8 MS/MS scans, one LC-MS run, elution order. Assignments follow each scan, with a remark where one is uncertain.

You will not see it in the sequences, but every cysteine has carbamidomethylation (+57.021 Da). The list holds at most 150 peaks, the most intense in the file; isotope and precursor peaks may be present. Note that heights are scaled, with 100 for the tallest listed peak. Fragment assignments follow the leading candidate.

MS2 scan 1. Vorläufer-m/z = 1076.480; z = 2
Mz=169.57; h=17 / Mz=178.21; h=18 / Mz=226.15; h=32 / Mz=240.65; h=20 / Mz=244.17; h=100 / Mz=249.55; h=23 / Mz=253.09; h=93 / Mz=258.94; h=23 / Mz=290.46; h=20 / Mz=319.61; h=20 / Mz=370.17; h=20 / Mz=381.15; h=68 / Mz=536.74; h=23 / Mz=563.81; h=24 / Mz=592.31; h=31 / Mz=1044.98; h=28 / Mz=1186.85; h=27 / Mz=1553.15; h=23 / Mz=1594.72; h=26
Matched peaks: 226.15 [y2-H2O], 244.17 [y2], 253.09 [b2], 381.15 [b3], 592.31 [y5], 1594.72 [y14-CH4SO]
ID: DHQIGTGHEM(ox)QYFYGQPK
Estimated confidence: about even

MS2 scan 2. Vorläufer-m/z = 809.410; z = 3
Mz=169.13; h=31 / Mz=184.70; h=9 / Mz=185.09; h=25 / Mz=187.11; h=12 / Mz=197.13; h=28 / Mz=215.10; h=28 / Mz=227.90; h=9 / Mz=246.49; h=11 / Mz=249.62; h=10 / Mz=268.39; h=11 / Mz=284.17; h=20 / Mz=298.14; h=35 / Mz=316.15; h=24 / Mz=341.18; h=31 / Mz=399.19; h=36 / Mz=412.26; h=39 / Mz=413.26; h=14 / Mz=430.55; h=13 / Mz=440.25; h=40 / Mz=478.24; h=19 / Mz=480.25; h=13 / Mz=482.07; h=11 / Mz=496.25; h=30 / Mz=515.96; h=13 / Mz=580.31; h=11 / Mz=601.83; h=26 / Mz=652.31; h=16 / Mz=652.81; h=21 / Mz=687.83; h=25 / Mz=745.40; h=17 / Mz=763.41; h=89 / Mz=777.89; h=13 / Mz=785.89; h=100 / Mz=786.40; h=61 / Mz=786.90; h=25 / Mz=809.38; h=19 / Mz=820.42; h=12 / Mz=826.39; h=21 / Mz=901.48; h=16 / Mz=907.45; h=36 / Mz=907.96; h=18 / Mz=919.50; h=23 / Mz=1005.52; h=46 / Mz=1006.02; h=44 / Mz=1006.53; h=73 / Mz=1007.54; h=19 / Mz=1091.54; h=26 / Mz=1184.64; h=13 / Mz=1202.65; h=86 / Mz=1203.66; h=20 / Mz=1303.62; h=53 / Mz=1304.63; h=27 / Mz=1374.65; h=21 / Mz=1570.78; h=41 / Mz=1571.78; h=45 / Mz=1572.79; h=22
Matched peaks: 169.13 [PV-CO internal], 187.11 [a2], 197.13 [PV internal], 215.10 [b2], 298.14 [b3-H2O], 316.15 [b3], 341.18 [PVSG internal], 399.19 [b4-H2O], 440.25 [PVSGV internal], 478.24 [PDHK internal], 480.25 [PVAPD internal], 652.31 [y10²⁺], 652.81 [y10²⁺ 13C], 687.83 [y11²⁺], 785.89 [y13²⁺], 786.40 [y13²⁺ 13C], 786.90 [y13²⁺ 13C2], 826.39 [y6], 907.45 [y16²⁺], 907.96 [y16²⁺ 13C], 1005.52 [y18²⁺], 1006.02 [y18²⁺ 13C], 1091.54 [y8], 1303.62 [y10], 1304.63 [y10 13C], 1374.65 [y11], 1570.78 [y13], 1571.78 [y13 13C], 1572.79 [y13 13C2]
ID: VDTTPVSGVPVAPDHKMQTQYR
Estimated confidence: highly likely
Bonds covered: 9 of 21

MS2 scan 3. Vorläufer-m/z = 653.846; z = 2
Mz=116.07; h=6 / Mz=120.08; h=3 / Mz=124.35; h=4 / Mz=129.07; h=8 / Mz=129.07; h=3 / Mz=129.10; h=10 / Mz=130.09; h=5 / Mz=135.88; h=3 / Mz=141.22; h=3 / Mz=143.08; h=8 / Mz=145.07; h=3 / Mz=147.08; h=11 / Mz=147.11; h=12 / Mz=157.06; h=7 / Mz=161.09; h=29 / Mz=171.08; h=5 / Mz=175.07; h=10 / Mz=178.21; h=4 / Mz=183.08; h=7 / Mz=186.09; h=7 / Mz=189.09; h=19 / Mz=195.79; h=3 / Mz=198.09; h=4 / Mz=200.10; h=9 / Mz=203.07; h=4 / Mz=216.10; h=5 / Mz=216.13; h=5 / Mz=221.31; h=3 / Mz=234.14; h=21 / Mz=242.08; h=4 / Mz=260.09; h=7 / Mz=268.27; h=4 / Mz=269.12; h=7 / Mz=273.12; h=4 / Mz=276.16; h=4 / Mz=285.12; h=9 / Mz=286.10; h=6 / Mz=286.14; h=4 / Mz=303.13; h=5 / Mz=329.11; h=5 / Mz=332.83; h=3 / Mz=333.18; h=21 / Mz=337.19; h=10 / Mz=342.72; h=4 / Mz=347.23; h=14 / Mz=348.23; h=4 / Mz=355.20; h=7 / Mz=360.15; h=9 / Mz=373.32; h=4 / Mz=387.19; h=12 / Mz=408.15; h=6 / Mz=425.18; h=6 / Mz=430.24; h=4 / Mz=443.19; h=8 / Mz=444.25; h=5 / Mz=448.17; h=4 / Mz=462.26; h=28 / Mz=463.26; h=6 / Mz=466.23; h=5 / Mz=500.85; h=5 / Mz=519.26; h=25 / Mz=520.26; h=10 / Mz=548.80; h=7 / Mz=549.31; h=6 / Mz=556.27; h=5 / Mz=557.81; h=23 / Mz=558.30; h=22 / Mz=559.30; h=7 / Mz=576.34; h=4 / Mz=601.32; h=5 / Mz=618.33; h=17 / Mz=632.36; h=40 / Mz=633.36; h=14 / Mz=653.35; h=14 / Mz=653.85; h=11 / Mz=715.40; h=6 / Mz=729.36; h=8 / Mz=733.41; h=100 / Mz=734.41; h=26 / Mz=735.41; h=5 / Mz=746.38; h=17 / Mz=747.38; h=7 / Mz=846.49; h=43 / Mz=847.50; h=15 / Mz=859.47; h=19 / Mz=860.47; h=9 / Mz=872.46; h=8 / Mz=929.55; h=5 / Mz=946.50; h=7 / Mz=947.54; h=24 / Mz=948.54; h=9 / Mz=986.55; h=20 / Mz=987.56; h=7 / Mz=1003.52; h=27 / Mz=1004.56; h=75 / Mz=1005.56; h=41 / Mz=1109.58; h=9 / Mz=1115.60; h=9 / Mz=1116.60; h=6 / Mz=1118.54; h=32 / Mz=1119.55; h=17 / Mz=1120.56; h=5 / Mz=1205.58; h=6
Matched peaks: 129.10 [y1-H2O], 130.09 [y1-NH3], 147.08 [a2], 147.11 [y1], 157.06 [b2-H2O], 175.07 [b2], 186.09 [QG internal], 198.09 [SQ-H2O internal], 216.10 [SQ internal], 216.13 [y2-H2O], 234.14 [y2], 273.12 [SQG internal], 285.12 [b3-H2O], 286.10 [b3-NH3], 286.14 [GID internal], 303.13 [b3], 347.23 [y3], 348.23 [y3 13C], 360.15 [b4], 387.19 [TGID internal], 443.19 [b5-H2O], 444.25 [y4-H2O], 462.26 [y4], 463.26 [y4 13C], 556.27 [b6-H2O], 557.81 [y11-H2O²⁺], 601.32 [y12-H2O²⁺], 632.36 [y6], 633.36 [y6 13C], 715.40 [y7-H2O], 733.41 [y7], 734.41 [y7 13C], 735.41 [y7 13C2], 846.49 [y8], 847.50 [y8 13C], 947.54 [y9], 948.54 [y9 13C], 986.55 [y10-H2O], 987.56 [y10-H2O 13C], 1004.56 [y10], 1005.56 [y10 13C], 1115.60 [y11-NH3], 1116.60 [y11-NH3 13C]
ID: SSQGTITGIDLSK
Estimated confidence: almost certain
Bonds covered: 10 of 12
Likely co-fragmented peptide: TSDGSLQVWGEK [z=2] - 189.09 [b2], 276.16 [y2], 333.18 [y3], 448.17 [b5], 519.26 [y4], 618.33 [y5], 746.38 [y6], 859.47 [y7], 946.50 [y8], 1003.52 [y9], 1118.54 [y10], 1205.58 [y11]

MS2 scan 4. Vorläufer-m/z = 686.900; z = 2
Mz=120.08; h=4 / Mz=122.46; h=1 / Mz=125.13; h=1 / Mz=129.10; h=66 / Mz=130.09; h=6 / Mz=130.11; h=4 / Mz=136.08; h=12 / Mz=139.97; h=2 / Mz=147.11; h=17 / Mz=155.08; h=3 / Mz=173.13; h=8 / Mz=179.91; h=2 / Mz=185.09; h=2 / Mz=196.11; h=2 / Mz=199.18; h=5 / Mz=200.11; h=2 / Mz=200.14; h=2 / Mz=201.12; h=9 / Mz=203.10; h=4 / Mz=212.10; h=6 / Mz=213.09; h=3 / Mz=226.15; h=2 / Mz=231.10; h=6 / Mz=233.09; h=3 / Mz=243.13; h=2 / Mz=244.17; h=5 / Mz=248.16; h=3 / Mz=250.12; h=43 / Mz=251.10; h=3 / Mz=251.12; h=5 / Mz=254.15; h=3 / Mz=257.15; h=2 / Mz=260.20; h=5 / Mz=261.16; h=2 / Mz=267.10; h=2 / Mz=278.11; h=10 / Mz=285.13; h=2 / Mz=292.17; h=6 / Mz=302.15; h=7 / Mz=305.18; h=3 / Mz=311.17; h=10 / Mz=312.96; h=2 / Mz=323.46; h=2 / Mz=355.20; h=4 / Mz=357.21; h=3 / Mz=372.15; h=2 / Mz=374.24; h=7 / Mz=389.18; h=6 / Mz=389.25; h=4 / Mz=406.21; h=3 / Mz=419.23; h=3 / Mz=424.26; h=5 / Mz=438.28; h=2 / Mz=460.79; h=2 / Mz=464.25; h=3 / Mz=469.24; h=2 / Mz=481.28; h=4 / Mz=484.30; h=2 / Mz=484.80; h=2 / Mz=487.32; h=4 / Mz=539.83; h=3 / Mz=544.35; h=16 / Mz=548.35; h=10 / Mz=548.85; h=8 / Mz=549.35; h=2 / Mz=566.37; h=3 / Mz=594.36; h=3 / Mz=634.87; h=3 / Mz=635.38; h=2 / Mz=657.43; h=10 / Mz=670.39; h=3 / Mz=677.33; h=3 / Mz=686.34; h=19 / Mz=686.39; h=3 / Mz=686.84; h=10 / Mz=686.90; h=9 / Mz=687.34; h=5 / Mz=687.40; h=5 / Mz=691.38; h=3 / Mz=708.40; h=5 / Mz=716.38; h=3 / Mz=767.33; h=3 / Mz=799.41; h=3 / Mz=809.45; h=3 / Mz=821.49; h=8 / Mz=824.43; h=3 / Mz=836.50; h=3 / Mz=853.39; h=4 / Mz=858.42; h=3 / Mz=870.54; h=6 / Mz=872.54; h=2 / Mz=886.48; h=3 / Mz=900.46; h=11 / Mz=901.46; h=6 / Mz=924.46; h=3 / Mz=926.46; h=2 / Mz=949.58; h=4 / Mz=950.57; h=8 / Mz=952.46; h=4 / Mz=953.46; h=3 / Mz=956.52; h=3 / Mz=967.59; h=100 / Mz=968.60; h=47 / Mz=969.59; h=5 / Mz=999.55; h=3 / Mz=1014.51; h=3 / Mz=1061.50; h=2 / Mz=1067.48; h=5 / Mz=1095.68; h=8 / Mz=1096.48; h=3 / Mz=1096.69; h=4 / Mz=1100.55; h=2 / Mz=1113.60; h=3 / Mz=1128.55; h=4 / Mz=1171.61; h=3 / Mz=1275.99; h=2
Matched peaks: 129.10 [y1-H2O], 130.09 [y1-NH3], 130.11 [y1-H2O 13C], 136.08 [Y immonium], 147.11 [y1], 212.10 [PN internal], 226.15 [KP internal], 250.12 [a2], 251.12 [a2 13C], 260.20 [y2], 278.11 [b2], 292.17 [YK internal], 311.17 [PNV internal], 357.21 [y3-NH3], 374.24 [y3], 389.18 [b3-NH3], 406.21 [b3], 424.26 [PNVI internal], 481.28 [PNVIG internal], 484.30 [y9²⁺], 484.80 [y9²⁺ 13C], 487.32 [y4], 539.83 [y10-NH3²⁺], 544.35 [y5], 548.35 [y10²⁺], 548.85 [y10²⁺ 13C], 549.35 [y10²⁺ 13C2], 594.36 [PNVIGL internal], 657.43 [y6], 686.90 [parent²⁺], 687.40 [parent²⁺ 13C], 716.38 [b6], 870.54 [y8], 886.48 [b8], 950.57 [y9-NH3], 967.59 [y9], 968.60 [y9 13C], 969.59 [y9 13C2], 999.55 [b9], 1095.68 [y10], 1096.69 [y10 13C], 1113.60 [b10]
ID: NYKPNVIGLNLK
Estimated confidence: almost certain
Bonds covered: 9 of 11

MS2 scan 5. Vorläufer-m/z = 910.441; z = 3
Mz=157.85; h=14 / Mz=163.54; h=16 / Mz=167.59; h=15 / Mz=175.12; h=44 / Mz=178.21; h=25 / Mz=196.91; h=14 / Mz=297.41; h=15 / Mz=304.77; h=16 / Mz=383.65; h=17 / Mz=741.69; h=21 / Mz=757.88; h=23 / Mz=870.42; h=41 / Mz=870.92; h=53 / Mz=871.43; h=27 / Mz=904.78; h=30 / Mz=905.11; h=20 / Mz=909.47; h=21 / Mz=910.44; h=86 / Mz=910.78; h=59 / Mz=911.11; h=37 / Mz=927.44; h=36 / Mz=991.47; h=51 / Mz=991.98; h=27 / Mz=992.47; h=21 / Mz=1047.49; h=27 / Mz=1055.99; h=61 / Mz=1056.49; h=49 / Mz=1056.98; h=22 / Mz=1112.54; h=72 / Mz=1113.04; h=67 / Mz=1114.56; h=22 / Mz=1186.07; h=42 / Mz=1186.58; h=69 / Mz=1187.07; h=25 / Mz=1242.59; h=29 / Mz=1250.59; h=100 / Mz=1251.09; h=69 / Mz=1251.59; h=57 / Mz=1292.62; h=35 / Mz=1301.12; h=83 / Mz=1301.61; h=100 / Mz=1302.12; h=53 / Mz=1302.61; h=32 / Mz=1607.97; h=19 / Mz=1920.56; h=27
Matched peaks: 175.12 [y1], 870.42 [y14²⁺], 870.92 [y14²⁺ 13C], 871.43 [y14²⁺ 13C2], 904.78 [parent-NH3³⁺], 905.11 [parent-NH3³⁺ 13C], 910.44 [parent³⁺], 910.78 [parent³⁺ 13C], 911.11 [parent³⁺ 13C2], 927.44 [y15²⁺], 991.47 [y16²⁺], 991.98 [y16²⁺ 13C], 992.47 [y16²⁺ 13C2], 1047.49 [y17-NH3²⁺], 1055.99 [y17²⁺], 1056.49 [y17²⁺ 13C], 1112.54 [y18²⁺], 1113.04 [y18²⁺ 13C], 1114.56 [y9], 1186.07 [y19²⁺], 1186.58 [y19²⁺ 13C], 1187.07 [y19²⁺ 13C2], 1250.59 [y20²⁺], 1251.09 [y20²⁺ 13C], 1251.59 [y20²⁺ 13C2], 1292.62 [y21-NH3²⁺], 1301.12 [y21²⁺], 1301.61 [y21²⁺ 13C], 1302.12 [y21²⁺ 13C2], 1302.61 [y21²⁺ 13C3]
ID: KTEFIEQNPENREQYVLFSSDR
Estimated confidence: highly likely
Bonds covered: 10 of 21

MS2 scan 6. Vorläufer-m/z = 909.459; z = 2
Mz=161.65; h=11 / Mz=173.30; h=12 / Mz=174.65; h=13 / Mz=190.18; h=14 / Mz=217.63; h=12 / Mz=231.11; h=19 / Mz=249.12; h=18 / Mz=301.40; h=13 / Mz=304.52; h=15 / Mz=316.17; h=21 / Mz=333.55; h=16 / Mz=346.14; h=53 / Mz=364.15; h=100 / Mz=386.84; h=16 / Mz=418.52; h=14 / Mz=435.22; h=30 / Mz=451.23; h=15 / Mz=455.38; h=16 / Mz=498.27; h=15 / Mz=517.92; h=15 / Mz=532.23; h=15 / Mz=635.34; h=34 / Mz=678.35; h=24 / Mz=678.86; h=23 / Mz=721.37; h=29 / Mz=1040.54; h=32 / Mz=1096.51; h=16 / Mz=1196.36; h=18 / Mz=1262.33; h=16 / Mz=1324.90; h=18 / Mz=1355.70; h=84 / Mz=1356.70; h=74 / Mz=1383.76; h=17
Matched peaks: 231.11 [b2-H2O], 249.12 [b2], 316.17 [PAF internal], 346.14 [b3-H2O], 364.15 [b3], 635.34 [y5], 678.35 [y11²⁺], 678.86 [y11²⁺ 13C], 721.37 [PAFYNK internal], 1040.54 [y8], 1355.70 [y11], 1356.70 [y11 13C]
ID: FTDVPAFYNKPDYIK
Estimated confidence: highly likely
Bonds covered: 5 of 14

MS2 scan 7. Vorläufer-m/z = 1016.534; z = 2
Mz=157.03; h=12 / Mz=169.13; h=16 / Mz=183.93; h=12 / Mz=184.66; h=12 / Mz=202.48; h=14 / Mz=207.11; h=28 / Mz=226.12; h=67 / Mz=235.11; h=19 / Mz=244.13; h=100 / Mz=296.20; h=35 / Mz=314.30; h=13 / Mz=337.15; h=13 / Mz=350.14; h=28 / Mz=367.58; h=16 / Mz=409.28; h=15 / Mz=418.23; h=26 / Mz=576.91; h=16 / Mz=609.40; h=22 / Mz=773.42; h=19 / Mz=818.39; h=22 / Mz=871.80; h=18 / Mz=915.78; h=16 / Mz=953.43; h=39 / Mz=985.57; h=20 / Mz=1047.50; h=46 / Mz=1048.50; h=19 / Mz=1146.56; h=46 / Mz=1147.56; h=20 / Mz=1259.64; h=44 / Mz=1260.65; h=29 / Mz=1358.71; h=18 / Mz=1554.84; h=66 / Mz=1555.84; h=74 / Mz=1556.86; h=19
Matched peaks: 207.11 [a2], 235.11 [b2], 244.13 [DK internal], 296.20 [PVV internal], 350.14 [b3], 409.28 [PVVI internal], 418.23 [y4], 609.40 [PVVIVT internal], 773.42 [b7], 818.39 [y8], 985.57 [b9], 1047.50 [y10], 1048.50 [y10 13C], 1146.56 [y11], 1147.56 [y11 13C], 1259.64 [y12], 1260.65 [y12 13C], 1358.71 [y13], 1554.84 [y15], 1555.84 [y15 13C]
ID: SFDKPVVIVTQAEAEAAEK
Estimated confidence: almost certain
Bonds covered: 9 of 18

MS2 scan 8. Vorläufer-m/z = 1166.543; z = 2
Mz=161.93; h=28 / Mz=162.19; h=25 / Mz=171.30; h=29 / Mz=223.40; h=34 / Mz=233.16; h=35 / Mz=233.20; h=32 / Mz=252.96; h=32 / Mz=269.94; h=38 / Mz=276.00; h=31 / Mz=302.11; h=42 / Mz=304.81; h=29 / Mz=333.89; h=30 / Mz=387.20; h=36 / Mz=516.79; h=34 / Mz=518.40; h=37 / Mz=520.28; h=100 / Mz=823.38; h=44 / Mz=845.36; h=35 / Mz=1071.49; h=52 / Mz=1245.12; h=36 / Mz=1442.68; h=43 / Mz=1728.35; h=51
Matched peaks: 302.11 [b2], 387.20 [a3], 520.28 [y4], 823.38 [y7], 1071.49 [y9], 1442.68 [y13]
ID: WDLFDVNGSNIFTSSEPEFK
Estimated confidence: highly likely
Bonds covered: 5 of 19

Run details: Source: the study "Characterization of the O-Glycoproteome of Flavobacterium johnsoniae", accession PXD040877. The biological source of the sample is Flavobacterium johnsoniae UW101. Conditions of this sample: strain: UW101; extract: SDS-PAGE gel bands, trypsin digest. The peptides result from digestion with trypsin. Recorded on Orbitrap Fusion Lumos.